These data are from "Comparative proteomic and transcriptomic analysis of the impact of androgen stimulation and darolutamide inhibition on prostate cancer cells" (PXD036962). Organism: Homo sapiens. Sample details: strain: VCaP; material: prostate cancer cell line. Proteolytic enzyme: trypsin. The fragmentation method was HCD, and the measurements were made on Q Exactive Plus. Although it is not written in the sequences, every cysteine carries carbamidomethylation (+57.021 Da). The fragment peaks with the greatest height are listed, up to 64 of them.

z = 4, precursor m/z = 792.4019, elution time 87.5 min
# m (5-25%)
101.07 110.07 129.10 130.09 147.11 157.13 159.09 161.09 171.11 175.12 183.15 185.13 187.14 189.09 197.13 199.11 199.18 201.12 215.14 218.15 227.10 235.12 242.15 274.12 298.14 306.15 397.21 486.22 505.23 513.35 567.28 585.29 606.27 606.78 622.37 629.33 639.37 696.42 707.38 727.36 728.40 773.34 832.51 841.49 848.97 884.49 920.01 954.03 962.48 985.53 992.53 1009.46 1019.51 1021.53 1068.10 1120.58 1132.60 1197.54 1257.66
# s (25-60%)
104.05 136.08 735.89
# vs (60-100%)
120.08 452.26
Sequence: TSPEAVSGYSFAMAALLGGVHQCPLGIPHAK, probability 0.99
PTMs: only the fixed ones; Error: +1.4 ppm; Backbone bonds with an ion: 17 of 30; Protein match: HEAT repeat-containing protein 5B (HEATR5B, Q9P2D3); Residues: 496-526; Neutral mass: 3165.578 Da; Stretches of unproven order: T1-S2, P3-A5, S7-A12, G19-V20, P24-L25, G26-I27, P28-H29
Annotated peaks: y_1 +K 147.11, y_2 +A 218.15, y_4 +PH 452.26, y_6 +GI 622.37, y_8 +PL 832.51, y_9 +C 992.53, y_10 +Q 1120.58, y_11 +H 1257.66, y_11(2+) 629.33, y_13(2+) +GV 707.38, y_14(2+) +G 735.89, y_16(2+) +LL 848.97, y_17(2+) +A 884.49, y_18(2+) +A 920.01, y_19(2+) +M 985.53, b_2 +TS 189.09, b_5 +PEA 486.22, b_6 +V 585.29, b_12 1197.54, y_1-H2O 129.10, y_1-NH3 130.09, y_2-NH3 201.12, y_14-NH3(2+) 727.36, b_6-H2O 567.28, a_2 161.09, int(AL-CO) 157.13, int(AV) 171.11, int(AL) 185.13, int(PE-CO) 199.11, int(PE) 227.10, int(PH) 235.12, int(AMA) 274.12, int(PEA) 298.14, int(PHA) 306.15, int(PEAV) 397.21, imm Q 101.07, imm M 104.05, imm H 110.07, imm F 120.08, imm Y 136.08